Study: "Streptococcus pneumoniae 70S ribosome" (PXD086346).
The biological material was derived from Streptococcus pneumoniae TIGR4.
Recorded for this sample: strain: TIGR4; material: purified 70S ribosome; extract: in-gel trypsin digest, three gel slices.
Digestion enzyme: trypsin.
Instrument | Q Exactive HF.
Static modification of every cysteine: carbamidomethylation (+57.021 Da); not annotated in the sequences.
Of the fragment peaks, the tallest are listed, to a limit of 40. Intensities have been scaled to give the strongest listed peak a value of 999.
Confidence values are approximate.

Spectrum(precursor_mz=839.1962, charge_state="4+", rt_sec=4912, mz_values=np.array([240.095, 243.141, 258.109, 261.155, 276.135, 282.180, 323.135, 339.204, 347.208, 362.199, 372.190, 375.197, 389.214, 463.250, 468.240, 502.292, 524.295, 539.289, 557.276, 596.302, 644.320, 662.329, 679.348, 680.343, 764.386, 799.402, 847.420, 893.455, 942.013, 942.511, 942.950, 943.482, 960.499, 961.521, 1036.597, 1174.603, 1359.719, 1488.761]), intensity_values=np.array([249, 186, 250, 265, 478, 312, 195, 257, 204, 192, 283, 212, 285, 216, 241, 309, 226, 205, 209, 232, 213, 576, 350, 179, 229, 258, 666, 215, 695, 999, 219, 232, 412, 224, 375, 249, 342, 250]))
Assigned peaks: 258.109 = internal-QE | 276.135 = b3 | 282.180 = internal-PLA | 339.204 = internal-PIQ | 347.208 = a4 | 362.199 = y4 | 375.197 = b4 | 463.250 = y5 | 557.276 = b6-H2O | 596.302 = internal-PIQEQ | 847.420 = y9 | 942.013 = y19 2+ | 942.511 = y10-H2O | 943.482 = y10-NH3 | 960.499 = y10 | 1174.603 = y12 | 1359.719 = y14 | 1488.761 = y15
Candidate: AGFVEASPIQEQTIPLALEGKDVIGQAQTGTGK
Conf.: fairly confident
Chemical formula: C147H241N39O50
Calculated mass: 3352.7514 Da
Precursor error: +1.3 ppm
Share of listed intensity explained: 55%
Cleavages seen: 10 of 32
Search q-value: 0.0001
Protein's organism: Streptococcus pneumoniae
Neutral mass: 3352.756 Da
Stretches of unproven order: A1-F3, E5-I14, P15-L18, G20-K21, D22-V23, G25-Q28, G30-K33